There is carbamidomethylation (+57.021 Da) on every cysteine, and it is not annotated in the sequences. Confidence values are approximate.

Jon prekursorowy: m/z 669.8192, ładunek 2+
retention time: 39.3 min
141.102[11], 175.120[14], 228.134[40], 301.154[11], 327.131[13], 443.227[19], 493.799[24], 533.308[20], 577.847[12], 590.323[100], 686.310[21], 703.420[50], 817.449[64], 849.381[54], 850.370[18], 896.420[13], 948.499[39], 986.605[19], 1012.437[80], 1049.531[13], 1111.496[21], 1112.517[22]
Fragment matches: y3 +GN[Ammonia-loss]K at 301.154 | y5 +AA at 443.227 | y7 +NE at 686.310 | y8 +Y at 849.381 | y9 +Y at 1012.437 | y10 +V at 1111.496 | b2 +IN at 228.134 | b7 at 896.420
Interpretation: INVYYNEAAGN[Ammonia-loss]K
Conf.: leaning, 70%
Observed mass: 1337.624 Da

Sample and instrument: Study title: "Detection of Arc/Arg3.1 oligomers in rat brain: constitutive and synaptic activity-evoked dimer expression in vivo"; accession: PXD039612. The sample was sourced from Rattus norvegicus. Digested with trypsin. Acquisition: HCD on Orbitrap Exploris 480.